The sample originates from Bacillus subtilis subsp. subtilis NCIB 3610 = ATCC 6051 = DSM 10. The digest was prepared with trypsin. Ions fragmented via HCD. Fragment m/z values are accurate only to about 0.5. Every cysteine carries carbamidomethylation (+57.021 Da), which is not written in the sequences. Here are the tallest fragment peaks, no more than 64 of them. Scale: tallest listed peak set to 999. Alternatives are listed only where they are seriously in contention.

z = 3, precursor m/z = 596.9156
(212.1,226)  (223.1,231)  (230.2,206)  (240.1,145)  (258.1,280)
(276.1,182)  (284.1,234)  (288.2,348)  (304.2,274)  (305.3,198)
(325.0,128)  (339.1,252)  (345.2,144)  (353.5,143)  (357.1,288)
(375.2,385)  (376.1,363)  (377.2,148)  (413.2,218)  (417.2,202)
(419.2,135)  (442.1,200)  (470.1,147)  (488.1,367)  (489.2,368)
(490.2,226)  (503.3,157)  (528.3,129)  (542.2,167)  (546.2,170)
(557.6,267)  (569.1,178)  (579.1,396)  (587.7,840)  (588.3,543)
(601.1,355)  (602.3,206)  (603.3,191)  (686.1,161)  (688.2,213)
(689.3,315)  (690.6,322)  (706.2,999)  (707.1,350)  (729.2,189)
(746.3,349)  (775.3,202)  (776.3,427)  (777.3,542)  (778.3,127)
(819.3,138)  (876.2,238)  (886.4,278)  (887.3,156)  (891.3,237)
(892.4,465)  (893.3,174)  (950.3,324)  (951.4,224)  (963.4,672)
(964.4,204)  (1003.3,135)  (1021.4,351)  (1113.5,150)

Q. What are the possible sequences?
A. GGGCSGLSYGM[+15.9949]GFEHEK
Certainty: 0.99

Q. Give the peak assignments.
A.
y2-H2O+ 258.1
y2+ 276.1
b8++ 339.1
y5++ 345.2
y3+ 413.2
b5+ 419.2
y4+ 542.2
y9++ 557.6
y10++ 601.1
y12++ 686.1
y5+ 689.3
y13++ or y6-NH3+ 729.2
y6+ 746.3
y8+ 950.3
y8+ M+1 951.4
y9+ 1113.5

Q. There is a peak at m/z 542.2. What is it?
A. The peak at m/z 542.2 is assigned to y4+, which represents the last 4 residues (EHEK), charge 1+.

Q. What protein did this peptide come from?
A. Uncharacterized protein SufA (sufA, O32113), residues 35 to 51.

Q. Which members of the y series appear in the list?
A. y2, y3, y4, y5, y6, y8, y9, y10 and y12.